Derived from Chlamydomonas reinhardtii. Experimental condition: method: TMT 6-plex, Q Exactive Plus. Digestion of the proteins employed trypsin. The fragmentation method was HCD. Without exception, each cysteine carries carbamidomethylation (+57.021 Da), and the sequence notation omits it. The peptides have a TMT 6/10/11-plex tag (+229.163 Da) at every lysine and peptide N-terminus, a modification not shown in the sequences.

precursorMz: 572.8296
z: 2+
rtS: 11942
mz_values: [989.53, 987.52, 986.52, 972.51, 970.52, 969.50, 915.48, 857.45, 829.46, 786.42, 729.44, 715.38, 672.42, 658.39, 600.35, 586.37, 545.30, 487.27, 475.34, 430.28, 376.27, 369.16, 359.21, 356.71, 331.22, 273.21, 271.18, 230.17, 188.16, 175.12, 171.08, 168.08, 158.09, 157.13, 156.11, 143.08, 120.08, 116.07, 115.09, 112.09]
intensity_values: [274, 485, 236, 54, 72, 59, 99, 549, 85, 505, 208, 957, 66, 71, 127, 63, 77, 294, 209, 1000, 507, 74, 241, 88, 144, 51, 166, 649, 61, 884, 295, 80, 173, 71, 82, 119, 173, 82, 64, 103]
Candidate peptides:
1. EQLDAAIR (prob. 99%)
PTMs: only the fixed ones
Formula: C46[13C]4H86N13[15N]O16
Calculated mass: 1143.6451 Da
Precursor error: -0.4 ppm
Matched intensity: 65%
Backbone bonds with an ion: 7 of 7
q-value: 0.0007
Measured neutral mass: 1143.645 Da
Annotation:
| m/z | ion |
|---|---|
| 430.28 | y4 |
| 715.38 | b4 |
| 175.12 | y1 |
| 230.17 | whole tag |
| 857.45 | b6 |
| 786.42 | b5 |
| 487.27 | b2 |
| 359.21 | b1 |
| 158.09 | y1-NH3 |
| 271.18 | y2-NH3 |
| 331.22 | a1 |
| 600.35 | b3 |
| 143.08 | int. AA |
| 112.09 | imm R-NH3 |
| 829.46 | a6 |
| 545.30 | y5 |
| 658.39 | y6 |
| 115.09 | int. AA-CO |